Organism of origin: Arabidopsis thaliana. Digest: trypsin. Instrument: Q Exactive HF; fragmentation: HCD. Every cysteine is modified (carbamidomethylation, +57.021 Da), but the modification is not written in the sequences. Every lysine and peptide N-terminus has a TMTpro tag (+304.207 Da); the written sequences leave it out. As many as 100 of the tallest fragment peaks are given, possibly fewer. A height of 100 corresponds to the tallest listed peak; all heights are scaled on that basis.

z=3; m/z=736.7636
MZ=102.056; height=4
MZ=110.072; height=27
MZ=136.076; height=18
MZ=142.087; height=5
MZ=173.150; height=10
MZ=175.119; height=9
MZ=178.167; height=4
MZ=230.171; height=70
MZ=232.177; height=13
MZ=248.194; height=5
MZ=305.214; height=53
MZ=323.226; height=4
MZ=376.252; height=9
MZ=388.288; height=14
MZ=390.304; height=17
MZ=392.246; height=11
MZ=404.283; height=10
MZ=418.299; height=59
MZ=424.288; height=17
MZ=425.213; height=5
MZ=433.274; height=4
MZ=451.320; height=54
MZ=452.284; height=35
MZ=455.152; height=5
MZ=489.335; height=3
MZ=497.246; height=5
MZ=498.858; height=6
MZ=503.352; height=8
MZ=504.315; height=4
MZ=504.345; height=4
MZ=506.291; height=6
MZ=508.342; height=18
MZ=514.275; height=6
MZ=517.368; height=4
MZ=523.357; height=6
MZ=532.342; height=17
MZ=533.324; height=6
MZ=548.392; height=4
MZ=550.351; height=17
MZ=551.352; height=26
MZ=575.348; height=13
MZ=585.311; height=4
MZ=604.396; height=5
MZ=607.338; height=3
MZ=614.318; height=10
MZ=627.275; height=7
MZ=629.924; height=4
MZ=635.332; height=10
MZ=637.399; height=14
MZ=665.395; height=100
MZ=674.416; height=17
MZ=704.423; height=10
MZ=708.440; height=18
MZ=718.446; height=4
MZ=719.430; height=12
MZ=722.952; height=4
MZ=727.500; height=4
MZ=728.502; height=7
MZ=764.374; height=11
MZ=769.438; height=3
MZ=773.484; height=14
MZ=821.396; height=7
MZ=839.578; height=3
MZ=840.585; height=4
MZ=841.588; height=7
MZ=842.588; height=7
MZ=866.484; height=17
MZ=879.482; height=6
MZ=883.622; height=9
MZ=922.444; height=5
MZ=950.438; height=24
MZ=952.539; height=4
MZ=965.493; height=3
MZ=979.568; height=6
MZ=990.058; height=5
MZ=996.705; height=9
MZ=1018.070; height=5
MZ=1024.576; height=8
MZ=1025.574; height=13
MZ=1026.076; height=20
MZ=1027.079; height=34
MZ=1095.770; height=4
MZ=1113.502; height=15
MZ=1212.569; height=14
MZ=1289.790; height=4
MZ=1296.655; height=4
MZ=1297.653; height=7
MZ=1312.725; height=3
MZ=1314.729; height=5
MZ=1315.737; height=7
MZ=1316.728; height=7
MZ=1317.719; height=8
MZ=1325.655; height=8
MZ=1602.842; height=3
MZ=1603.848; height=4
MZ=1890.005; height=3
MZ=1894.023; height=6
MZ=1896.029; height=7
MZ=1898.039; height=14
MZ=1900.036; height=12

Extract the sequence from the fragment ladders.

Precursor m/z 736.7636, charge 3+, neutral mass 2207.269 Da.

y ladder (C-terminus first), start = water + proton (19.018):
y1 451.320: +432.302 = K(+304.21)
y2 883.622: +432.302 = K(+304.21)
y3 996.705: +113.083 = L/I
y4 1095.770: +99.065 = V
How far from the last y ion to MH+? 1112.51 = a gap of unknown composition

b series, read from the N-terminus, beginning at a proton (1.007):
b1 392.246: +391.239 = S with the terminal +304.21
b2 506.291: +114.045 = N
b3 635.332: +129.041 = E
b4 764.374: +129.042 = E
b5 821.396: +57.022 = G
b6 950.438: +129.042 = E
b7 1113.502: +163.064 = Y
b8 1212.569: +99.067 = V
b9 1325.655: +113.086 = L/I
Last b -> MH+ - H2O (whole peptide): 864.61 = possibly K(+304.21) + K(+304.21)

The match is SNEEGEYVLKK (calculated mass 2207.262 Da). Telling L from I takes more than these masses.

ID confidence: 0.99
Interpreted peaks:
102.06 immonium E
136.08 immonium Y
305.21 tag ion
392.25 b1
451.32 y1
498.86 y3^2
506.29 b2
548.39 y4^2
607.34 a3
629.92 y5^2
635.33 b3
722.95 y7^2
764.37 b4
821.40 b5
879.48 b10^2
883.62 y2
922.44 a6
950.44 b6
996.71 y3
1095.77 y4
1113.50 b7
1212.57 b8
1297.65 a9
1325.66 b9